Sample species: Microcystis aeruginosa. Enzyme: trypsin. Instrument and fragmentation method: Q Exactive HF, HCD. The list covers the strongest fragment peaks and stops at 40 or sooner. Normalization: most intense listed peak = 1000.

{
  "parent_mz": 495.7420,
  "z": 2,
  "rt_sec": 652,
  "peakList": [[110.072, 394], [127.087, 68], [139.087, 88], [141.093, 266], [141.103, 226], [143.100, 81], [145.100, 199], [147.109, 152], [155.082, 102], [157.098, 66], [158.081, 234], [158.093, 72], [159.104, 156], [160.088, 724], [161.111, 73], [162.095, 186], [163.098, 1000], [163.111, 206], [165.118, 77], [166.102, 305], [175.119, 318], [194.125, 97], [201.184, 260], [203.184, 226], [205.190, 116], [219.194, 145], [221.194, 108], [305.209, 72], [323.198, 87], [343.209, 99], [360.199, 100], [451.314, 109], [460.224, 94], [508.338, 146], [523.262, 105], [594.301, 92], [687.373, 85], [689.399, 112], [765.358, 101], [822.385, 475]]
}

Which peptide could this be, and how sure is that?
APGGNAYGQR (confidence 0.99)

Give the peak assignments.
175.119  y1 +R
360.199  y3 +GQ
523.262  y4 +Y
594.301  y5 +A
765.358  y7 +GN
822.385  y8 +G
460.224  y9(2+) +P
158.093  y1-NH3
141.103  a2

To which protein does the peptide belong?
Allophycocyanin-B (apcD, B0JUJ7), residues 67 to 76.

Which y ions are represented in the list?
y1, y3, y4, y5, y7, y8 and y9.